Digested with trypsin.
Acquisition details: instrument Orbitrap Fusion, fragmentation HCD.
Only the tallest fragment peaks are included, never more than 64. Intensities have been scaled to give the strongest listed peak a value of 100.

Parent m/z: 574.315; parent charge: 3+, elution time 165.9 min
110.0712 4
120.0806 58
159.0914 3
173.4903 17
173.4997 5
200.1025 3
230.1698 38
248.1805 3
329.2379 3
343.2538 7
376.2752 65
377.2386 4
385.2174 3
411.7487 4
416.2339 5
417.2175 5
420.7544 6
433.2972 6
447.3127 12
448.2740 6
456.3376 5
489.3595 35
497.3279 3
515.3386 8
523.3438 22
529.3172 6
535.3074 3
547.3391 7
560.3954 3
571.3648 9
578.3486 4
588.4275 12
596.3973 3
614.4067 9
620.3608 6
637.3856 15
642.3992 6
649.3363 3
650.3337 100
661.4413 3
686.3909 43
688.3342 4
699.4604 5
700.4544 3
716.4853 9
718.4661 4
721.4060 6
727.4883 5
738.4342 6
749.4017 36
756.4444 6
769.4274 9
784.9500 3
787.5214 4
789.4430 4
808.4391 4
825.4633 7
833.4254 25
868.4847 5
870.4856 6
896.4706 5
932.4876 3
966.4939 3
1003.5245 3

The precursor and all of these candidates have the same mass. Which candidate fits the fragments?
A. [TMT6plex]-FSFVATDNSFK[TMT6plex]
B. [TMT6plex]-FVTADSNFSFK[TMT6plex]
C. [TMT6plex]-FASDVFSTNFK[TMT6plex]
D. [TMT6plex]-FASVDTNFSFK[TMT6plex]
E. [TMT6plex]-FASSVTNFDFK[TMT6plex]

Option C.

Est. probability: 99%
Labelled peaks: Imm-F (120.0806), whole tag (230.1698), y1 (376.2752), b1 (377.2386), b2 (448.2740), y2 (523.3438), b3 (535.3074), y3-NH3 (620.3608), y3 (637.3856), b4 (650.3337), y4-NH3 (721.4060), y4 (738.4342), b5 (749.4017), y5-NH3 (808.4391), y5 (825.4633), b6 (896.4706)
Probably co-isolated: [TMT6plex]-LIDDM[Oxidation]VAQVLK[TMT6plex] (3+), giving b2 (456.3376), y2 (489.3595), b3 (571.3648), y3 (588.4275), b4 (686.3909), y4 (716.4853), y5 (787.5214), b5 (833.4254)